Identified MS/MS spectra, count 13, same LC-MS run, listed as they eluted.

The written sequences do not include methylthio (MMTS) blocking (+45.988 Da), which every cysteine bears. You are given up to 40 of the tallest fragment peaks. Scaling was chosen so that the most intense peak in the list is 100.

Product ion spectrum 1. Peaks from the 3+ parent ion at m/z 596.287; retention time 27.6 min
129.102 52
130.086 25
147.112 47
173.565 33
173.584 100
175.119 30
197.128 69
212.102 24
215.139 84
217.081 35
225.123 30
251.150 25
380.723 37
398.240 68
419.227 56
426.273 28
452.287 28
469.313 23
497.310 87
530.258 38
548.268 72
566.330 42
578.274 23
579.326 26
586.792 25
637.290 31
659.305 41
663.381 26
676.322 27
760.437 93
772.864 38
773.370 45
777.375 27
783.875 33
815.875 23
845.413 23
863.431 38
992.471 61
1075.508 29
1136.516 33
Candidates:
  ELGTLHTEETQEGSQK | 0.99
Cleavages seen: 8 of 15
Interpreted peaks: 215.139 -> a_2; 548.268 -> y_5; 992.471 -> b_9-H2O; 419.227 -> y_4; 129.102 -> y_1-H2O; 147.112 -> y_1; 773.370 -> y_14²⁺ 13C; 659.305 -> y_6-NH3; 863.431 -> b_8-H2O; 530.258 -> y_5-H2O; 772.864 -> y_14²⁺; 1136.516 -> y_10; 637.290 -> y_11²⁺; 225.123 -> b_2-H2O; 676.322 -> y_6; 777.375 -> y_7; 130.086 -> y_1-NH3

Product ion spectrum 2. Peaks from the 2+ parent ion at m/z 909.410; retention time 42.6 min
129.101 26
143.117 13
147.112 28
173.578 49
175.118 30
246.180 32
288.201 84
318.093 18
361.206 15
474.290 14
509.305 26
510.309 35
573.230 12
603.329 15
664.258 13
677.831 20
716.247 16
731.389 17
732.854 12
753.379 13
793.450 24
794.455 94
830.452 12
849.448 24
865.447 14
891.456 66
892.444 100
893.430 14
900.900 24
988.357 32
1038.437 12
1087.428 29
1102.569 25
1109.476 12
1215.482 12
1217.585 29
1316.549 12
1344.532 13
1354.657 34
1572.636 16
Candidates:
  CSVQHDSNAVQELDVK | 0.99
Cleavages seen: 10 of 15
Interpreted peaks: 1354.657 -> y_12; 988.357 -> b_9; 246.180 -> y_2; 1087.428 -> b_10; 1217.585 -> y_11; 147.112 -> y_1; 129.101 -> y_1-H2O; 1102.569 -> y_10; 900.900 -> parent-NH3²⁺; 677.831 -> y_12²⁺; 318.093 -> b_3-H2O; 731.389 -> y_6; 716.247 -> b_6; 1572.636 -> b_14; 603.329 -> y_5; 361.206 -> y_3; 474.290 -> y_4; 1344.532 -> b_12; 664.258 -> b_12-NH3²⁺; 732.854 -> y_13-H2O²⁺; 1215.482 -> b_11; 830.452 -> y_7

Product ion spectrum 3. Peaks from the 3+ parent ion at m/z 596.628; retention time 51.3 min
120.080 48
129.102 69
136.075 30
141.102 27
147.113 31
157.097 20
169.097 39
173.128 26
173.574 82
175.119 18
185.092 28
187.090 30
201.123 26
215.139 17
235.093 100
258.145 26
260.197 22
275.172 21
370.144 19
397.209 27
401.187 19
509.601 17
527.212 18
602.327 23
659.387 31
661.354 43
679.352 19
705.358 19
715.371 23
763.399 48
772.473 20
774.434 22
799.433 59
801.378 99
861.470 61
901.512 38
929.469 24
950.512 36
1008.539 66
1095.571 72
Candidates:
  CIPALDSLKPANEDQK | 0.90
Cleavages seen: 6 of 15
Interpreted peaks: 235.093 -> a_2; 801.378 -> y_7; 129.102 -> y_1-H2O; 763.399 -> y_14²⁺; 147.113 -> y_1; 187.090 -> y_3-NH3²⁺; 397.209 -> internal-PALD; 258.145 -> y_2-NH3; 929.469 -> y_8; 275.172 -> y_2; 679.352 -> y_12²⁺; 401.187 -> y_7²⁺; 527.212 -> internal-PANED

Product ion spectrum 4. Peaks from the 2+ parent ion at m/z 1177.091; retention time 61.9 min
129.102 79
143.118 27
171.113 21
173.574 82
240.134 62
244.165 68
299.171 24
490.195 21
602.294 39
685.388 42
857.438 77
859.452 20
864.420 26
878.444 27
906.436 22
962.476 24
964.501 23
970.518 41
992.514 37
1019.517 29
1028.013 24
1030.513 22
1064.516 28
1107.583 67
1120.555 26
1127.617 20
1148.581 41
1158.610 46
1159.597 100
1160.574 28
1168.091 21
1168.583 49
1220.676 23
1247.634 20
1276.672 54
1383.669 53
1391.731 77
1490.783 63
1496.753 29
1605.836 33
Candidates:
  GLQGTYQDVGNLHIGDAQLEKP | 0.99
Cleavages seen: 12 of 21
Interpreted peaks: 857.438 -> y_8; 1391.731 -> y_13; 244.165 -> y_2; 1107.583 -> y_10; 1490.783 -> y_14; 1383.669 -> b_13; 1168.583 -> parent-NH3²⁺; 685.388 -> y_6; 970.518 -> y_9; 1148.581 -> y_21²⁺; 602.294 -> b_6-H2O; 1605.836 -> y_15; 1496.753 -> b_14; 143.118 -> a_2; 299.171 -> b_3; 1028.013 -> y_19²⁺; 1220.676 -> y_11; 1168.091 -> parent-H2O²⁺; 171.113 -> b_2

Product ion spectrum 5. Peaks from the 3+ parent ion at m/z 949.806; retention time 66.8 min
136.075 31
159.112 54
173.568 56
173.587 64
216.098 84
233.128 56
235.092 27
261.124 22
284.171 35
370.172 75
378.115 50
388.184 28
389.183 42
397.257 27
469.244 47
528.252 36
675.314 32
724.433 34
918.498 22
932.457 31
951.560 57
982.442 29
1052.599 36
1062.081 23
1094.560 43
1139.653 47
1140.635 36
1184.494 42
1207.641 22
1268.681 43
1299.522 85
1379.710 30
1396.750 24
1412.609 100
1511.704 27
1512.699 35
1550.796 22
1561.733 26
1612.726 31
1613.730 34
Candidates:
  ICDFSNASKPQTIQESTGGIVEVLHK | 0.90
Cleavages seen: 10 of 25
Interpreted peaks: 951.560 -> y_9; 378.115 -> b_3; 1139.653 -> y_11; 1268.681 -> y_12; 1052.599 -> y_10; 284.171 -> y_2; 724.433 -> y_6; 1379.710 -> y_13-NH3; 235.092 -> a_2; 397.257 -> y_3; 1561.733 -> b_14-H2O; 1396.750 -> y_13; 918.498 -> y_17²⁺
Probably co-isolated: NTATVLDSDGSYFMYSK (2+, m/z 949.93): 216.098 -> b_2; 388.184 -> b_4; 528.252 -> y_4; 675.314 -> y_5; 1184.494 -> y_10; 1299.522 -> y_11; 1412.609 -> y_12; 1612.726 -> y_14

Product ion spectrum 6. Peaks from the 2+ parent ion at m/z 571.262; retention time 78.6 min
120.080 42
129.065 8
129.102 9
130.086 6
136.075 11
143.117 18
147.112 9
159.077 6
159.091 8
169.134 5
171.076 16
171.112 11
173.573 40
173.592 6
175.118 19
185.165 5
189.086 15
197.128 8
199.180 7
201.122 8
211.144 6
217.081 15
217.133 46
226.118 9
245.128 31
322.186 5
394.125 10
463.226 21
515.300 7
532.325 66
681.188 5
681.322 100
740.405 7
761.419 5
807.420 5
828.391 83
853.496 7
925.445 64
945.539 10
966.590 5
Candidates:
  TDPFCPIFR | 0.99
Cleavages seen: 6 of 8
Interpreted peaks: 681.322 -> y_5; 828.391 -> y_6; 532.325 -> y_4; 925.445 -> y_7; 217.133 -> internal-PF-CO; 120.080 -> imm F; 245.128 -> internal-PF; 463.226 -> y_7²⁺; 175.118 -> y_1; 217.081 -> b_2; 189.086 -> a_2; 394.125 -> internal-PFC; 515.300 -> y_4-NH3; 211.144 -> internal-PI; 322.186 -> y_2

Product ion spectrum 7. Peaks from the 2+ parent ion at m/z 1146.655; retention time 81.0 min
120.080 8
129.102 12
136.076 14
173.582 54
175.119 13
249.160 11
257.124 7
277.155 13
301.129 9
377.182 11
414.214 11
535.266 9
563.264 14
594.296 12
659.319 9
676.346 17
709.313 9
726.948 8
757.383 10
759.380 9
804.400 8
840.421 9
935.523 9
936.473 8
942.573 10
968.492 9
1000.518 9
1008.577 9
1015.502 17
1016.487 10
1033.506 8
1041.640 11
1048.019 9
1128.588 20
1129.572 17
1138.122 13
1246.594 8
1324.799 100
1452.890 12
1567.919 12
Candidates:
  YIFTSLDKPSVVSLQNLIVR | 0.90
Cleavages seen: 7 of 19
Interpreted peaks: 1324.799 -> y_12; 136.076 -> imm Y; 277.155 -> b_2; 175.119 -> y_1; 1452.890 -> y_13; 1567.919 -> y_14; 594.296 -> b_5-H2O; 1041.640 -> y_9; 249.160 -> a_2; 942.573 -> y_8; 840.421 -> b_7; 1008.577 -> y_18²⁺; 726.948 -> y_13²⁺; 120.080 -> imm F

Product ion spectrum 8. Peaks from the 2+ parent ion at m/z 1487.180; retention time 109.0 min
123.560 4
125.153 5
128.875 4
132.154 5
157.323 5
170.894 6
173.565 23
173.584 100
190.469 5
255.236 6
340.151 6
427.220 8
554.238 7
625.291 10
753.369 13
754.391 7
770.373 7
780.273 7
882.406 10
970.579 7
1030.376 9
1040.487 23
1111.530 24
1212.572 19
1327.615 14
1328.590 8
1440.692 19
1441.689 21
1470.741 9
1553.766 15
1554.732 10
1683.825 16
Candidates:
  QVEVDAQQCMLEILDTAGTEQFTAMR | 0.90
Cleavages seen: 9 of 25
Interpreted peaks: 1111.530 -> y_10; 1040.487 -> y_9; 1441.689 -> y_13 13C; 1440.692 -> y_13; 1212.572 -> y_11; 1553.766 -> y_14; 1327.615 -> y_12; 753.369 -> y_6; 882.406 -> y_7; 625.291 -> b_6-NH3; 1030.376 -> b_9-NH3; 554.238 -> b_5-NH3; 770.373 -> b_7; 340.151 -> b_3-NH3

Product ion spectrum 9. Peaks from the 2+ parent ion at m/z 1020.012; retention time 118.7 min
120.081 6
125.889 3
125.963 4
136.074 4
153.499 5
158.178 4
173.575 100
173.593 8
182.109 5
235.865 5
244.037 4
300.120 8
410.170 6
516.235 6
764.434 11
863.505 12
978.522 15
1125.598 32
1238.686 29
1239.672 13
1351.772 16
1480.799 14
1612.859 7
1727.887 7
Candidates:
  AGPSDMELLFDVFLETVR | 0.90
Cleavages seen: 7 of 17
Interpreted peaks: 1125.598 -> y_9; 1238.686 -> y_10; 1351.772 -> y_11; 978.522 -> y_8; 1480.799 -> y_12; 863.505 -> y_7; 764.434 -> y_6; 300.120 -> internal-PSD; 410.170 -> b_5-H2O; 120.081 -> imm F

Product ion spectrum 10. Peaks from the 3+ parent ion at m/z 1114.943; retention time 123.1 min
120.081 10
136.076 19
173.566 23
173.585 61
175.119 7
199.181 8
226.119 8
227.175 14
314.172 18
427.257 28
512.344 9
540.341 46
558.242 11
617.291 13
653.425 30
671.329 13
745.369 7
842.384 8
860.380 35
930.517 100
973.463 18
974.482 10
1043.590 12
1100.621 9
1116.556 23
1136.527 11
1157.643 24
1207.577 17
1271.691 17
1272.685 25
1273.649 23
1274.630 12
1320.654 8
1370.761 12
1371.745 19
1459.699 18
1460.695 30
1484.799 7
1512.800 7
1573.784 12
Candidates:
  ILAELLPQYLDQDLYAIVNGGIPETTELLK | 0.90
Cleavages seen: 11 of 29
Interpreted peaks: 930.517 -> y_8; 540.341 -> b_5; 653.425 -> b_6; 427.257 -> b_4; 1272.685 -> y_12 13C; 1157.643 -> y_11; 136.076 -> imm Y; 314.172 -> internal-LAE; 1271.691 -> y_12; 227.175 -> b_2; 671.329 -> internal-PETTEL; 617.291 -> internal-PQYLD; 1370.761 -> y_13; 1043.590 -> y_9; 558.242 -> internal-PETTE; 1100.621 -> y_10; 512.344 -> a_5; 226.119 -> internal-PQ; 199.181 -> a_2; 1512.800 -> b_13; 1484.799 -> a_13

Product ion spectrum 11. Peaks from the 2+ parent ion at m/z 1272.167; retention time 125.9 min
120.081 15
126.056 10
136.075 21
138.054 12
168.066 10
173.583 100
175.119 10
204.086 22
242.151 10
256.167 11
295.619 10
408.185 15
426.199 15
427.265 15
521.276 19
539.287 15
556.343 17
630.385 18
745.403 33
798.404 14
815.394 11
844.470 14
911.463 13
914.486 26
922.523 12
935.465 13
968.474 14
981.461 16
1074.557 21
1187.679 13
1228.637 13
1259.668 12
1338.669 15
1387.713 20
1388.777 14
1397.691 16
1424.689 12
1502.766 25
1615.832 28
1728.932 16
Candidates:
  QVNTLMQLLDEALTEVDQIELK | 0.90
Cleavages seen: 8 of 21
Interpreted peaks: 745.403 -> y_6; 1615.832 -> y_14; 1502.766 -> y_13; 1074.557 -> y_9; 1387.713 -> y_12; 630.385 -> y_5; 1728.932 -> y_15; 426.199 -> b_4-NH3; 539.287 -> b_5-NH3; 1338.669 -> b_12-H2O; 844.470 -> y_7; 911.463 -> b_8-NH3; 815.394 -> b_7

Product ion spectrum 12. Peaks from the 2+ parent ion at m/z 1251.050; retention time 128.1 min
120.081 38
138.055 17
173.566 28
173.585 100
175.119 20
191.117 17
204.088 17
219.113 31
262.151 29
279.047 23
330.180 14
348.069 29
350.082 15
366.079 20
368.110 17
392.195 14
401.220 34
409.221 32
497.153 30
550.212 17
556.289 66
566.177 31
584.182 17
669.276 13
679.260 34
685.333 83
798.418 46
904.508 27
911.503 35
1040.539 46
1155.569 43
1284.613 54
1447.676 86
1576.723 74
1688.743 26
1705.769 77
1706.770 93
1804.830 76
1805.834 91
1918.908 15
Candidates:
  FACESIVEEYEDELIEFFSR | 0.99
Cleavages seen: 18 of 19
Interpreted peaks: 1706.770 -> y_13 13C; 1805.834 -> y_14 13C; 1447.676 -> y_11; 685.333 -> y_5; 1705.769 -> y_13; 1804.830 -> y_14; 1576.723 -> y_12; 556.289 -> y_4; 1284.613 -> y_10; 798.418 -> y_6; 1040.539 -> y_8; 1155.569 -> y_9; 120.081 -> imm F; 911.503 -> y_7; 679.260 -> b_6-H2O; 409.221 -> y_3; 566.177 -> b_5-H2O; 219.113 -> b_2; 497.153 -> b_4; 348.069 -> internal-CES-H2O; 262.151 -> y_2; 1688.743 -> y_13-NH3; 279.047 -> internal-CE; 366.079 -> internal-CES; 175.119 -> y_1; 584.182 -> b_5; 368.110 -> b_3; 191.117 -> a_2; 350.082 -> internal-ACE; 392.195 -> y_3-NH3

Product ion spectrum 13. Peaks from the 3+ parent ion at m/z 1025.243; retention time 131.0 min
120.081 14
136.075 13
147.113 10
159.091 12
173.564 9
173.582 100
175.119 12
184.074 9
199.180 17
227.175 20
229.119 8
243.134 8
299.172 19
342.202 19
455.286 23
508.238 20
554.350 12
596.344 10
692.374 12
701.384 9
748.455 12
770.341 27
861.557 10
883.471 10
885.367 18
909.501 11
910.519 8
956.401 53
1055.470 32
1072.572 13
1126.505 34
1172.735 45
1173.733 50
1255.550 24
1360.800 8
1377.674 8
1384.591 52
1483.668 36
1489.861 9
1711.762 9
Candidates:
  IGQPSIALEYINTAIESTPTLIELFLVK | 0.90
Cleavages seen: 10 of 27
Interpreted peaks: 1173.733 -> y_10 13C; 1172.735 -> y_10; 299.172 -> b_3; 120.081 -> imm F; 1072.572 -> b_10; 136.075 -> imm Y; 748.455 -> y_6; 909.501 -> b_9; 861.557 -> y_7; 596.344 -> b_6; 147.113 -> y_1; 1489.861 -> y_13; 1360.800 -> y_12
Probably co-isolated: ILLDLVEEAVADFDACIR (2+, m/z 1026.02): 175.119 -> y_1; 227.175 -> b_2; 455.286 -> b_4; 508.238 -> y_4; 885.367 -> y_7; 956.401 -> y_8; 1055.470 -> y_9; 1126.505 -> y_10; 1255.550 -> y_11; 1384.591 -> y_12; 1483.668 -> y_13; 1711.762 -> y_15

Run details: Taxonomy: Mus musculus. Conditions of this sample: material: lacrimal gland; strain: NOR/LtJ (NOD-derived); health: Sjögren's disease model (dry eye); time: 38 weeks of age; extract: urea lysate, S-Trap tryptic digest. The peptides result from digestion with trypsin. Which instrument and fragmentation? Orbitrap Fusion ETD and HCD.